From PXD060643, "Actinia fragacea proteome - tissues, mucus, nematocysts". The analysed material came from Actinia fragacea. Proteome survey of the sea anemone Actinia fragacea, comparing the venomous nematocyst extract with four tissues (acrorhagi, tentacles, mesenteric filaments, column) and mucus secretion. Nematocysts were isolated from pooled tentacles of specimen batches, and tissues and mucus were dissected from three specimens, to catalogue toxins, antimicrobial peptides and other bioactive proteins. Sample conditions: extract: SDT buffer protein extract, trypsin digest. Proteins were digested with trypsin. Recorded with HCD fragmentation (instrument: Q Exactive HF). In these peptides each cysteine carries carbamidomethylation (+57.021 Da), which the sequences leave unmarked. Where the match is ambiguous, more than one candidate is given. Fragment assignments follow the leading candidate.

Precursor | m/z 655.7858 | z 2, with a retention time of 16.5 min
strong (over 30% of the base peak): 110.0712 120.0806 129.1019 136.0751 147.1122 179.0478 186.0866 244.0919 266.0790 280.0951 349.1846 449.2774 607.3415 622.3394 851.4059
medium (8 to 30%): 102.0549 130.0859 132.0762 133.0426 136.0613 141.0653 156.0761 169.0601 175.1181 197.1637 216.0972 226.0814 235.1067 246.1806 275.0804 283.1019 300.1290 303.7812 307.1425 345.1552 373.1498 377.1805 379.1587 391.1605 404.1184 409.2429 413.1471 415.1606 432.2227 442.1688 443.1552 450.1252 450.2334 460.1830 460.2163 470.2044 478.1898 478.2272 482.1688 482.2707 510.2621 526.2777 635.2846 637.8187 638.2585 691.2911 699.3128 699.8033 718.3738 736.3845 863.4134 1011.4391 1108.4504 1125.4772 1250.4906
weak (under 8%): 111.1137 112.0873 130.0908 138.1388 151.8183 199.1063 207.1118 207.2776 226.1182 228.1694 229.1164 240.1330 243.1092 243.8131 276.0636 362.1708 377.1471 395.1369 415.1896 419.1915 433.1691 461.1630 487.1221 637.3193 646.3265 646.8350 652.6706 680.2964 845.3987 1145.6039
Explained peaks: y1 (147.1122); y2 (246.1806); y3 (409.2429); y5 (607.3415); y6 (736.3845); y7 (851.4059); y8 (1011.4391); y9 (1125.4772); b2 (186.0866); b3 (300.1290); y1-H2O (129.1019); y1-NH3 (130.0859); y2-H2O (228.1694); y6-H2O (718.3738); y9-NH3 (1108.4504); b2-NH3 (169.0601); b3-NH3 (283.1019); int PTY (362.1708); imm E (102.0549); imm C(cam) (133.0426); imm Y (136.0751)
Top hit: ANNCDEPTYVK
Match confidence: firm
Alternative assignments: nothing close
PTMs: only the fixed ones
Formula: C54H83N15O21S
Monoisotopic mass: 1309.5609 Da
Error: -2.9 ppm
Backbone bonds with an ion: 8 of 10
Protein match: 40S ribosomal protein S12 (LOC116295914, A0A6P8HWH4)
Position in protein: 60-70
Precursor neutral mass: 1309.557 Da
Cleavage: one end was not made by the enzyme
Order taken from the database: A1-N2, P7-T8